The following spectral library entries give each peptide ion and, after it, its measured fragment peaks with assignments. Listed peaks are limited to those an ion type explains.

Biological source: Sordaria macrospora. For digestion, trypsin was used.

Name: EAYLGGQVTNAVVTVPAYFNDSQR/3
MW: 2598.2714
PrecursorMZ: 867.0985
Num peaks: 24
201.087 3 b2
332.159 2 int. PAY
346.140 2 b3-H2O
364.150 5 b3
390.208 6 y3
459.225 2 b4-H2O
477.233 2 b4
619.277 2 y5
719.329 1 b7
766.345 5 y6
818.404 3 b8
929.413 8 y7
1000.450 5 y8
1086.526 3 b11-H2O
1087.512 4 b11-NH3
1097.501 100 y9
1104.531 16 b11
1185.593 1 b12-H2O
1186.574 2 b12-NH3
1196.564 2 y10
1203.605 7 b12
1297.620 7 y11
1385.688 2 b14-H2O
1396.667 3 y12
P(correct): 0.99

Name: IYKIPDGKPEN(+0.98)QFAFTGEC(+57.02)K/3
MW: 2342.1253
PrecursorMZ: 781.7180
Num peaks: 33
185.093 5 int. PD-CO
186.124 16 int. GK
213.087 9 int. PD
227.104 3 int. PE
242.187 6 int. KI
249.159 36 a2
270.108 10 int. PDG
277.154 16 b2
292.165 22 int. YK
301.151 5 int. DGK
307.143 25 y2
387.237 5 b3-H2O
398.203 40 int. PDGK
405.250 32 b3
490.339 5 a4
493.205 15 y4
500.321 17 b4-H2O
518.333 77 b4
594.256 20 y5
624.298 6 int. PDGKPE
714.807 4 y12^2+
741.324 23 y6
812.359 14 y7
904.393 3 y16-H2O^2+
959.429 28 y8
969.945 5 y17^2+
1069.470 3 y9-H2O
1070.465 18 y9-NH3
1087.491 36 y9
1202.514 27 y10
1411.583 7 y12-NH3
1428.611 100 y12
1825.804 67 y16
P(correct): 0.95

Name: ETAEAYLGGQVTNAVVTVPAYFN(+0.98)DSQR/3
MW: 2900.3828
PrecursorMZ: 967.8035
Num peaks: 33
235.108 1 int. AY
272.124 2 int. AEA
284.124 1 b3-H2O
302.135 1 b3
332.160 1 int. PAY
390.210 6 y3
413.166 2 b4-H2O
431.176 1 b4
484.201 4 b5-H2O
502.213 3 b5
505.237 10 y4
620.262 4 y5
647.268 5 b6-H2O
665.279 5 b6
760.350 4 b7-H2O
767.328 3 y6
778.362 7 b7
835.392 2 b8
930.401 5 y7
1001.440 3 y8
1020.466 3 b10
1080.480 1 y9-H2O
1081.466 2 y9-NH3
1098.487 100 y9
1119.537 2 b11
1197.566 4 y10
1298.602 11 y11
1387.634 1 b14-H2O
1388.637 2 b14-NH3
1397.680 4 y12
1405.657 11 b14
1496.729 1 y13
1504.724 1 b15
P(correct): 0.99

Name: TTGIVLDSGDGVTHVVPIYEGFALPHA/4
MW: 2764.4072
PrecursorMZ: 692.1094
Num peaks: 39
203.102 8 b2
205.097 4 int. GF
207.124 4 int. PH-CO
211.144 10 int. PI
213.159 2 int. IV
227.114 28 y2
235.118 29 int. PH
242.113 16 b3-H2O
260.124 16 b3
265.118 7 int. YE-CO
270.181 4 int. GIV
276.134 3 int. GFA
293.113 13 int. YE
306.155 13 y3-H2O
324.166 100 y3
328.183 5 y6^2+
345.212 18 a4
350.133 6 int. YEG
355.197 3 b4-H2O
373.208 17 b4
437.250 20 y4
444.278 5 a5
454.266 7 b5-H2O
472.276 10 b5
503.249 4 int. PIYE
508.287 29 y5
567.346 4 b6-H2O
585.359 3 b6
655.356 12 y6
712.379 39 y7
726.871 7 b15^2+
765.382 5 y22^3+
823.406 3 y8-H2O
841.413 12 y8
1004.482 10 y9
1214.615 6 y11
1551.801 40 b16
1648.853 6 b17
2181.070 3 y21
P(correct): 0.99

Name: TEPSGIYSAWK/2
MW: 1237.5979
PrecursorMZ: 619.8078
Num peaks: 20
86.096 36 imm L/I
102.055 4 imm E
129.102 26 y1-H2O
130.086 10 y1-NH3
136.076 19 imm Y
147.113 21 y1
159.091 11 imm W
203.102 100 a2
231.097 49 b2
242.112 5 int. PSG
333.193 16 y2
355.199 5 int. PSGI
491.261 16 y4
496.257 4 y9-NH3^2+
504.762 11 y9^2+
654.324 29 y5
824.437 13 y7
911.467 28 y8
991.503 6 y9-NH3
1008.522 8 y9
P(correct): 0.99